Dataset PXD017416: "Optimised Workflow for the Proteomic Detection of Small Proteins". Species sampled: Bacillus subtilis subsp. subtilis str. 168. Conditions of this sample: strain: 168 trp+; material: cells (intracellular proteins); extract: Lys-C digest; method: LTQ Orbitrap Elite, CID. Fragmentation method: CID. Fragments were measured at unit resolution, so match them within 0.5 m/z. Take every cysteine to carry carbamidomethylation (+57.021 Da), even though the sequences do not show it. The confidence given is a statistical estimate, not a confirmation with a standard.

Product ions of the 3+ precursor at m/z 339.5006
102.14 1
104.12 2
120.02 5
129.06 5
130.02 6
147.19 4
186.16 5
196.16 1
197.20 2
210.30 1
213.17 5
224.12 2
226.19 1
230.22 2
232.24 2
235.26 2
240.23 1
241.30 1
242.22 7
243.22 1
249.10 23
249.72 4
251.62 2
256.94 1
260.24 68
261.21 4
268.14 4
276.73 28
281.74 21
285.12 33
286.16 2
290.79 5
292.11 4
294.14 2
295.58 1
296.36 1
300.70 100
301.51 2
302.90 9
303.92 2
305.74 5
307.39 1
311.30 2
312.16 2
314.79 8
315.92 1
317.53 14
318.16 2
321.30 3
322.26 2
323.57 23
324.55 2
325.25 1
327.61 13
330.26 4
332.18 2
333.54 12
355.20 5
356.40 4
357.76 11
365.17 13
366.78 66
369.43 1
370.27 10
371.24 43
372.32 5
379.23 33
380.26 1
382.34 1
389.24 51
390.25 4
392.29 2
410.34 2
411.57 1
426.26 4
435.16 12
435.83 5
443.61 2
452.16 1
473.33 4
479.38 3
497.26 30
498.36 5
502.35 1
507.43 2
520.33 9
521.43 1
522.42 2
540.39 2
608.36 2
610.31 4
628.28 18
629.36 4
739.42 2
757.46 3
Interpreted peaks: y1 = 147.19, y2 = 260.24, y3 = 389.24, y4 = 520.33, y6^2 = 366.78, y7^2 = 435.16, b2 = 285.12, b4 = 497.26, b4^2 = 249.10, b5 = 628.28, b5^2 = 314.79, b6 = 757.46, b6^2 = 379.23, y2-H2O = 242.22, y3-H2O = 371.24, y6-H2O^2 = 357.76, b3-NH3 = 365.17, b5-H2O = 610.31, b6-H2O^2 = 370.27, prec-H2O^3 = 333.54, imm M = 104.12, y3 M+1 = 390.25, b4 M+1 = 498.36, y4 M+1 = 521.43, b5 M+1 = 629.36
Match: FHPDMEIK [confident]
Calculated monoisotopic mass: 1015.4797 Da
Precursor error: +0.3 ppm
Intensity explained: 57%
Bonds covered: 6 of 7
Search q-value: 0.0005
Taxon: Bacillus subtilis
Measured neutral mass: 1015.480 Da
Termini: one end was not made by the enzyme
Stretches of unproven order: P3-D4